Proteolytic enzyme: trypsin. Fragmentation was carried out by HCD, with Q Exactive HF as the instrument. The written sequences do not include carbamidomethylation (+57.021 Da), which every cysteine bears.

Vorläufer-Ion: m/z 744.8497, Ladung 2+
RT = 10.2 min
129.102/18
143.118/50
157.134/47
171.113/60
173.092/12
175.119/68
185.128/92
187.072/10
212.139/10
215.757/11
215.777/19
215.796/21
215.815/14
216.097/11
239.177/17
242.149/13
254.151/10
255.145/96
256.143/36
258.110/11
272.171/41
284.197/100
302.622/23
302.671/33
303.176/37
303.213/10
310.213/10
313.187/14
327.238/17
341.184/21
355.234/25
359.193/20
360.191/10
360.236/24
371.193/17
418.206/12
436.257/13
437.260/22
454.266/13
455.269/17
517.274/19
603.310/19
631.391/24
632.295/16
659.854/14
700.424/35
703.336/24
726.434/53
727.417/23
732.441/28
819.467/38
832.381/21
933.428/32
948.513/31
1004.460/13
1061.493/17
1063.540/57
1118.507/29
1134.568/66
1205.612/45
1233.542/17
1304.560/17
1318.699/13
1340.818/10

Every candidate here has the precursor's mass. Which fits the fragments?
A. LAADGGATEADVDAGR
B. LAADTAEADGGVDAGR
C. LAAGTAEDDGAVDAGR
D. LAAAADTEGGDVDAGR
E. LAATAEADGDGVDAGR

Candidate A: LAADGGATEADVDAGR. Looking at matched b and y ions, we get 15 for A, 9 for B, 8 for C, 8 for D and 7 for E.

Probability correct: 0.99
Assigned peaks: 157.134: a2, 175.119: y1, 185.128: b2, 258.110: int AAD, 303.176: y3, 371.193: b4, 418.206: y4, 517.274: y5, 632.295: y6, 703.336: y7, 832.381: y8, 933.428: y9, 1004.460: y10, 1061.493: y11, 1118.507: y12, 1233.542: y13, 1304.560: y14